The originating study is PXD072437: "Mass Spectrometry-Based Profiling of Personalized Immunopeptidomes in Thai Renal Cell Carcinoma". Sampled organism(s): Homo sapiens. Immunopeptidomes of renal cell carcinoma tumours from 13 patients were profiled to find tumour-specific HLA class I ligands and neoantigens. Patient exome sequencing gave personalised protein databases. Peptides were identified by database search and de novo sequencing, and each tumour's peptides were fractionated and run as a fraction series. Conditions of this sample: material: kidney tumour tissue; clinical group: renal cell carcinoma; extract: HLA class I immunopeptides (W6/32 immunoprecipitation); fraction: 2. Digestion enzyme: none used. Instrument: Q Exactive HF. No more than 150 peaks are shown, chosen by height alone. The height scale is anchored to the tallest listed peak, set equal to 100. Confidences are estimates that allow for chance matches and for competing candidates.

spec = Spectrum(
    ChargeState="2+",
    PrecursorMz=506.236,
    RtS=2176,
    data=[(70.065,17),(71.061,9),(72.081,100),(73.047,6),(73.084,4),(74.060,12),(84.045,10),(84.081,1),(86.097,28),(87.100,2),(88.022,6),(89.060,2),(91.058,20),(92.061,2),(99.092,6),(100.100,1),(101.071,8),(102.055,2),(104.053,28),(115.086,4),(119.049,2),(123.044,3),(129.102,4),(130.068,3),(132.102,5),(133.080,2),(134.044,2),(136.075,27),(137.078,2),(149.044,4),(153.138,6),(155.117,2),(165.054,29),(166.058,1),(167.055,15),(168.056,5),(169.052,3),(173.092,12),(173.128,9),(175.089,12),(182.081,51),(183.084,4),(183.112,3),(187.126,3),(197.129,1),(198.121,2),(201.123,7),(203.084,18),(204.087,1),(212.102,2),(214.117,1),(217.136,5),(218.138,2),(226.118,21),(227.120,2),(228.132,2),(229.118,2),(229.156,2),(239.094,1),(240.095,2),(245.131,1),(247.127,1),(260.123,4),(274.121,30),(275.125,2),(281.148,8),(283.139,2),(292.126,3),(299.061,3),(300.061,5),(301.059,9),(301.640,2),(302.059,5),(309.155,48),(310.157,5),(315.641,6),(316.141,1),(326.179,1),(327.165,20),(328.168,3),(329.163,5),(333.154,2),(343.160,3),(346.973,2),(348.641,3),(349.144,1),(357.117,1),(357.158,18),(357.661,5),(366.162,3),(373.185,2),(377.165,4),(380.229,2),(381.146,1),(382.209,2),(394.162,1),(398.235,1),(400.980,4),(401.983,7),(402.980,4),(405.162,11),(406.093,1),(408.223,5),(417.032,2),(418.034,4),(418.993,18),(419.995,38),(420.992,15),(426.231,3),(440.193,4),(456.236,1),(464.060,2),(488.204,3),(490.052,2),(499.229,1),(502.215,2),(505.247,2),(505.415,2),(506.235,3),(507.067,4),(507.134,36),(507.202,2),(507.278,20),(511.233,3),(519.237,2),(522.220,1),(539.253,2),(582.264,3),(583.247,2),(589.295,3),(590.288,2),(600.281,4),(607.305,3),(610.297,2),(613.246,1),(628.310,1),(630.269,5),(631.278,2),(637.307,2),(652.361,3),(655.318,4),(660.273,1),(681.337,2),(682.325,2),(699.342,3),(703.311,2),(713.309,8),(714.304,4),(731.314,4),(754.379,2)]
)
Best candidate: MAAMPQTVY
ID confidence: secure
Modified residues: none | Intensity explained: 46% | Cleavages seen: 7 of 8 | Observed mass: 1010.457 Da | Residues whose order the peaks leave open: M1-A2
Peak annotations: 70.065 imm(P), 72.081 imm(V), 73.084 imm(V) isotope, 74.060 imm(T), 84.045 imm(Q-NH3), 101.071 imm(Q), 104.053 imm(M), 136.075 imm(Y), 137.078 imm(Y) isotope, 175.089 a2, 182.081 y1, 183.084 y1 isotope, 203.084 b2, 204.087 b2 isotope, 274.121 b3, 275.125 b3 isotope, 281.148 y2, 309.155 internal-PQT-H2O, 310.157 internal-PQT-H2O isotope, 327.165 internal-PQT, 328.168 internal-PQT isotope, 357.158 internal-MPQ, 377.165 a4, 405.162 b4, 426.231 internal-PQTV, 502.215 b5, 506.235 precursor++, 589.295 y5-H2O, 590.288 y5-NH3, 607.305 y5, 613.246 b6-NH3, 630.269 b6, 631.278 b6 isotope, 713.309 b7-H2O, 731.314 b7